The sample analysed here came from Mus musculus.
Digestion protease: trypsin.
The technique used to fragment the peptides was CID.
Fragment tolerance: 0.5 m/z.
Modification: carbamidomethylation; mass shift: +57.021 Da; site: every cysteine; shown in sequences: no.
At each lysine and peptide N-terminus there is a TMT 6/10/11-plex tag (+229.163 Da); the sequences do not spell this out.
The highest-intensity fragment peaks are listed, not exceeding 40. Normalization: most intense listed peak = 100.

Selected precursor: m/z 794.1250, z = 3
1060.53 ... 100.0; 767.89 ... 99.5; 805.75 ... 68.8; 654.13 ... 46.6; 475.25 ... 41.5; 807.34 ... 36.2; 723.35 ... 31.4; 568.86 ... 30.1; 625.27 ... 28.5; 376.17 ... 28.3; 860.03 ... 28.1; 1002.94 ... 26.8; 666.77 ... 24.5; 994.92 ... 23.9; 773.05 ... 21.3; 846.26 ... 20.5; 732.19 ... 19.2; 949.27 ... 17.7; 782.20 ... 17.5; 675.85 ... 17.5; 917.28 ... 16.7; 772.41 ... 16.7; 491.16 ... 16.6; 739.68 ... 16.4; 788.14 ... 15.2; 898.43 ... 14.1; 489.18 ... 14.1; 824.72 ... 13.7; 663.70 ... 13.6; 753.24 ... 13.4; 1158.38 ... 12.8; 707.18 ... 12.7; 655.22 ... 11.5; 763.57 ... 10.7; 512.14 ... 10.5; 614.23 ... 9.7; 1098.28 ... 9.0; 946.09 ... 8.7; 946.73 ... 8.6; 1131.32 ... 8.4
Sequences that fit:
1. NVSDQIHLITLANNELK	99%
Mods: only the fixed ones | Precursor error: +0.2 ppm | Intensity explained: 44% | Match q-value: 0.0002 | From protein: Leucine-rich repeat-containing protein 20 (Lrrc20, Q8CI70) | Location: 47-63 | Taxon: Mus musculus | Neutral mass: 2379.353 Da | Stretches of unproven order: N1-Q5, I6-L8, N14-E15
Fragment ions: y1 = 376.17; y2 = 489.18; b3-H2O or b7^2 = 512.14; b8^2 = 568.86; b9^2 = 625.27; b10-H2O^2 = 666.77; b10^2 = 675.85; b11-H2O^2 = 723.35; y4 = 732.19; b12^2 = 767.89; b5 = 773.05; parent-H2O^3 = 788.14; b13^2 = 824.72; y5 = 846.26; y6 = 917.28; b15^2 = 946.73; b16^2 = 1002.94; y8 = 1131.32